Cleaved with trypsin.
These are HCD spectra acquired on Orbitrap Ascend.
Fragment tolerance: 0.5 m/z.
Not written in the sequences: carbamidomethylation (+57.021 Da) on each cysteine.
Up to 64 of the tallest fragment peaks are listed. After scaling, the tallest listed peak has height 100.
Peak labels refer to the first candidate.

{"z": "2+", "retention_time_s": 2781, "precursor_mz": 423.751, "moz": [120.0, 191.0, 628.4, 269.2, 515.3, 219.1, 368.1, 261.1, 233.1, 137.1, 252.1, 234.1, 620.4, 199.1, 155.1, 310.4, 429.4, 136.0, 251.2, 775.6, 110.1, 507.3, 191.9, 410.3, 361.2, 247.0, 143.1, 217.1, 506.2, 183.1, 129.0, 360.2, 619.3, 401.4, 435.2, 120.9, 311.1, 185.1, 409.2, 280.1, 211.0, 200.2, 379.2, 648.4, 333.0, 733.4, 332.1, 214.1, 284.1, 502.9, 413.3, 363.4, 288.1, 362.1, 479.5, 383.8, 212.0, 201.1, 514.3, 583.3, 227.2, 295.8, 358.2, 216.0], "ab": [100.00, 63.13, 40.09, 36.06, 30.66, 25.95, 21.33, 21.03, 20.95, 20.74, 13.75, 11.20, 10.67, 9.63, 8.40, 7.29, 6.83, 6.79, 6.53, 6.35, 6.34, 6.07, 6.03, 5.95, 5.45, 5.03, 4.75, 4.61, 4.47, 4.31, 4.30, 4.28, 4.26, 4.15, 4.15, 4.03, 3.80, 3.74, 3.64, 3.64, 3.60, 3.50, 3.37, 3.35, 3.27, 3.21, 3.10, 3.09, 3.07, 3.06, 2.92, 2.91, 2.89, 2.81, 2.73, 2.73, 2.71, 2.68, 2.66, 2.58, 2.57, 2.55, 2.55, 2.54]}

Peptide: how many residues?
7 residues in total.

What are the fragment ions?
Imm-F at 120.0, a2 at 191.0, y5 at 628.4, y2 at 269.2, y4 at 515.3, b2 at 219.1, y3 at 368.1, y1-H2O at 137.1, y2-NH3 at 252.1, y1 at 155.1

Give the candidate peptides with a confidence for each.
AFLFVNK[+8.0142]
Conf.: secure, 99%

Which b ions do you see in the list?
b2.